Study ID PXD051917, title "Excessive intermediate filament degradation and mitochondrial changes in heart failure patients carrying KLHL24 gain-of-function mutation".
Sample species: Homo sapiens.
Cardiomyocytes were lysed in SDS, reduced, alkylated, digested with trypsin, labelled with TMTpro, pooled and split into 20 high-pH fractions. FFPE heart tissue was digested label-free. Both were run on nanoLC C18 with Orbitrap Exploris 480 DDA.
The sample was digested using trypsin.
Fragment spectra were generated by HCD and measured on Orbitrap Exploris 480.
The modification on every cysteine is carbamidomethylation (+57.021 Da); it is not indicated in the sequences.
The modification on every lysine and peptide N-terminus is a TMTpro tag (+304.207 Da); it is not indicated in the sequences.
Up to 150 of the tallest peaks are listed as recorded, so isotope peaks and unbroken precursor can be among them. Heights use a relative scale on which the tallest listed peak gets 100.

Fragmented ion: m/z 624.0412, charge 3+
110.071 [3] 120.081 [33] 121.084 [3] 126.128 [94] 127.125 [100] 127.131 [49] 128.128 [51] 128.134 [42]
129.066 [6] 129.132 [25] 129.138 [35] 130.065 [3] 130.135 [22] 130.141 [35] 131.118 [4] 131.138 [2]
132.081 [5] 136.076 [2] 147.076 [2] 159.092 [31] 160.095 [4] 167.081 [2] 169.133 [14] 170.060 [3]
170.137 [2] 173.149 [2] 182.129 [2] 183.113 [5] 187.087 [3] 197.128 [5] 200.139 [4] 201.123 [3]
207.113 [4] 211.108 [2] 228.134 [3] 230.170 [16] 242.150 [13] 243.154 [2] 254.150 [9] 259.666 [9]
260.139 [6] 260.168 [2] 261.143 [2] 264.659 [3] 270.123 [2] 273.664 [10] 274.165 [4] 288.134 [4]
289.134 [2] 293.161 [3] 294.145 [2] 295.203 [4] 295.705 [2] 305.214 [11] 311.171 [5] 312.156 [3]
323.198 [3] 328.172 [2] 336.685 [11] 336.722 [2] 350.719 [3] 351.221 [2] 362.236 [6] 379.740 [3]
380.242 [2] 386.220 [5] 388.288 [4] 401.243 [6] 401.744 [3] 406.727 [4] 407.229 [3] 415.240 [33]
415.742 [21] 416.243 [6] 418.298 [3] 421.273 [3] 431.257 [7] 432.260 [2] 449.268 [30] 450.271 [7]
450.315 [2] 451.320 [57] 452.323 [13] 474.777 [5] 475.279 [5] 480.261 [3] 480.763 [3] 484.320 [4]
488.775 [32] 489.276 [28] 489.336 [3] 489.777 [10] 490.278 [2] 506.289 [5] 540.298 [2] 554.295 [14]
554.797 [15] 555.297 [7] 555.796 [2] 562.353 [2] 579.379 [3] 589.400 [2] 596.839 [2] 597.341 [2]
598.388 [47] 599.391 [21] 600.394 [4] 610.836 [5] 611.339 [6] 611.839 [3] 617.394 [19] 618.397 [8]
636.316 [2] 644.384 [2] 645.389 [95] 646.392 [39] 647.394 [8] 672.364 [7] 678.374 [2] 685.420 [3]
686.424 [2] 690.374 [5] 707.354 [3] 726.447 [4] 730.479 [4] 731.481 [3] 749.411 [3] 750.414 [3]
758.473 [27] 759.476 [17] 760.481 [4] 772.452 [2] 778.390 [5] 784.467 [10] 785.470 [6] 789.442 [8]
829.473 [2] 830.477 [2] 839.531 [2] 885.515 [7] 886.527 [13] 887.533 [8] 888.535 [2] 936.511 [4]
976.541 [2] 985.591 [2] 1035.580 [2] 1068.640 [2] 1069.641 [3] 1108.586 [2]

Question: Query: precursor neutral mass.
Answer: Applying (m/z − 1.00728) × 3 yields 1869.102 Da.

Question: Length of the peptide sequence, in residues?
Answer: It contains 11 residues.

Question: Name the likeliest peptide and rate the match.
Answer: GSPVIQVTWFK (secure)

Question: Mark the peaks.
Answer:
120.08  immonium F
121.08  immonium F M+1
126.13  reporter ion
127.13  reporter ion
127.13  reporter ion
128.13  reporter ion
128.13  reporter ion
129.13  reporter ion
129.14  reporter ion
130.14  reporter ion
130.14  reporter ion
131.14  reporter ion
159.09  immonium W
160.10  immonium W M+1
169.13  internal-PV-CO
170.14  internal-PV-CO M+1
183.11  internal-VT-H2O
197.13  internal-PV
200.14  internal-QV-CO
201.12  internal-VT
228.13  internal-QV
242.15  internal-IQ
243.15  internal-IQ M+1
260.14  internal-TW-CO
261.14  internal-TW-CO M+1
270.12  internal-TW-H2O
288.13  internal-TW
305.21  cleaved tag
362.24  b1
421.27  a2
431.26  b2-H2O
432.26  b2-H2O M+1
449.27  b2
450.27  b2 M+1
451.32  y1
452.32  y1 M+1
598.39  y2
599.39  y2 M+1
600.39  y2 M+2
617.39  a4
618.40  a4 M+1
645.39  b4
646.39  b4 M+1
647.39  b4 M+2
730.48  a5
731.48  a5 M+1
758.47  b5
759.48  b5 M+1
760.48  b5 M+2
784.47  y3
785.47  y3 M+1
885.52  y4
886.53  b6
887.53  b6 M+1
888.54  b6 M+2
985.59  b7
1068.64  b8-H2O

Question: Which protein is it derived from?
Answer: Titin (TTN, Q8WZ42), residues 4690 to 4700.

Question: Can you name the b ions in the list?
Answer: b1, b2, b4, b5, b6 and b7.